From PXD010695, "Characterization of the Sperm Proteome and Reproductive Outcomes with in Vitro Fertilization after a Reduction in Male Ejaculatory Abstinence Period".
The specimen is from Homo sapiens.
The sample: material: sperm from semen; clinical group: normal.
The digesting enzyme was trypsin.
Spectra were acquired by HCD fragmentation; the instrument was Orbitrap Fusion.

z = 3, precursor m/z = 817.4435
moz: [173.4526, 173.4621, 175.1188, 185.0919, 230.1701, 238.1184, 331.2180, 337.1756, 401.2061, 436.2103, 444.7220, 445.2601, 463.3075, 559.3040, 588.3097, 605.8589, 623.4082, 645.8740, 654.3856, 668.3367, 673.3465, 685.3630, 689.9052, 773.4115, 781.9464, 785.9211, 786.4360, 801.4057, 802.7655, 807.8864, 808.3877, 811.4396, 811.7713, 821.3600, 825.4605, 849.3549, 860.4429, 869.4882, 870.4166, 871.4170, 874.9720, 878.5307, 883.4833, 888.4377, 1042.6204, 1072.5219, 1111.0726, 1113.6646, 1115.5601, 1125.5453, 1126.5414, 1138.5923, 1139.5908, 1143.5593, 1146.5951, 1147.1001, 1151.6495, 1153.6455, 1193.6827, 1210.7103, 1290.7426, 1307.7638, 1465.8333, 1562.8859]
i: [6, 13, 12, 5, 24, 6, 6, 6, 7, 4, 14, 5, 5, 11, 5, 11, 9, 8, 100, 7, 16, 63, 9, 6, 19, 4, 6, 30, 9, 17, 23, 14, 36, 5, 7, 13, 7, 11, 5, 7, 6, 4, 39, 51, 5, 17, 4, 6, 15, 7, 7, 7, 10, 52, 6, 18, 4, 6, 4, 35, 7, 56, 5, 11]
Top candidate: [+229.1629]-TNNNQSPSAPPAK[+229.1629]PPSTQR
P(correct): 99%
Other candidates: none in contention
Modified residues: a TMT 6/10/11-plex tag on the N-terminus and a TMT 6/10/11-plex tag on K13 | Error: +0.3 ppm | Share of listed intensity explained: 78% | Cleavages seen: 15 of 18 | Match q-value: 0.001 | Protein: A-kinase anchor protein 4 (AKAP4, Q5JQC9) | Location: 185-203
Assignments: y1 (175.1188) | y5 (588.3097) | y6 (685.3630) | y7 (1042.6204) | y8 (1113.6646) | y9 (1210.7103) | y9++ (605.8589) | y10 (1307.7638) | y10++ (654.3856) | y11++ (689.9052) | y12 (1465.8333) | y13 (1562.8859) | y13++ (781.9464) | y14++ (825.4605) | b1 (331.2180) | b2 (445.2601) | b3 (559.3040) | b4 (673.3465) | b5 (801.4057) | b6 (888.4377) | b8 (1072.5219) | b9 (1143.5593) | b13++ (883.4833) | y6-NH3 (668.3367) | y9-NH3 (1193.6827) | y10-NH3 (1290.7426) | y10-NH3++ (645.8740) | b6-NH3 (871.4170) | b9-H2O (1125.5453) | b9-NH3 (1126.5414) | b13-NH3++ (874.9720) | a5 (773.4115) | a6 (860.4429) | a9 (1115.5601) | precursor-H2O+++ (811.4396) | precursor-NH3+++ (811.7713) | int. SP (185.0919) | int. PPAK[+229.1629] (623.4082) | whole tag (230.1701)